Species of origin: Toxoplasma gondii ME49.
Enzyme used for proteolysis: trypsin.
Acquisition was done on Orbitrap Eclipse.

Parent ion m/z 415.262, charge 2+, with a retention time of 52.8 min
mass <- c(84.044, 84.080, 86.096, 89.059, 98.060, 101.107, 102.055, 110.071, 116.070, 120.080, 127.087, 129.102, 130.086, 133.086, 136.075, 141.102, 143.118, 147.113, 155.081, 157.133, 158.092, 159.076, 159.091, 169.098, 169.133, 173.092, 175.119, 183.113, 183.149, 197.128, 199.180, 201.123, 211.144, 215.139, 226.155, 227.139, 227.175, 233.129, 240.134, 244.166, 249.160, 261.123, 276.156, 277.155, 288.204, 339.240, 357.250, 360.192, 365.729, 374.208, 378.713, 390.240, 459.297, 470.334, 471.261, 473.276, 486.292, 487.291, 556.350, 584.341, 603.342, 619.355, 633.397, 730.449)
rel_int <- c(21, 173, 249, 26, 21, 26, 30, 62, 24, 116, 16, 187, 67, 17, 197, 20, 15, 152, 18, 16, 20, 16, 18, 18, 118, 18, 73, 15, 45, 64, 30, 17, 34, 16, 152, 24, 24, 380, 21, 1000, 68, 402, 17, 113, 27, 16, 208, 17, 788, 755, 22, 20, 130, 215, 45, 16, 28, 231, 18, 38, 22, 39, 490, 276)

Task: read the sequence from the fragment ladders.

Precursor (2+) at m/z 415.262: neutral mass 828.509 Da.

Reading from the C-terminal end, the y series starts at water plus a proton (19.018):
y1 147.113: +128.095 = K
y2 244.166: +97.053 = P
y3 357.250: +113.084 = L/I
y4 470.334: +113.084 = L/I
y5 633.397: +163.063 = Y
y6 730.449: +97.052 = P
From the end of the y ladder to the whole peptide (MH+): 99.07 = V

b ions read from the N-terminal end; the starting point is a proton (1.007):
b2 197.128: +196.121 = perhaps P + V (order unknown)
b3 360.192: +163.064 = Y
b4 473.276: +113.084 = L/I
Remainder from the last b ion to MH+ minus water: 338.23 = a gap of unknown composition

The match is the peptide VPYLLPK. Its calculated mass is 828.511 Da. The masses do not tell L from I, so that choice is not read from the ladders.

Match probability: 99%
What each peak is: {"84.080": "immonium K-17", "86.096": "immonium L/I", "101.107": "immonium K", "129.102": "y1-18", "130.086": "y1-17", "136.075": "immonium Y", "147.113": "y1", "169.133": "a2", "183.149": "int LP-28", "197.128": "b2", "199.180": "int LL-28", "211.144": "int LP", "226.155": "y2-18", "227.139": "y2-17", "227.175": "int LL", "233.129": "int PY-28", "244.166": "y2", "249.160": "int YL-28", "261.123": "int PY", "277.155": "int YL", "339.240": "y3-18", "357.250": "y3", "360.192": "b3", "365.729": "y6^2", "374.208": "int PYL", "390.240": "int YLL", "470.334": "y4", "473.276": "b4", "487.291": "int PYLL", "584.341": "int PYLLP", "633.397": "y5", "730.449": "y6"}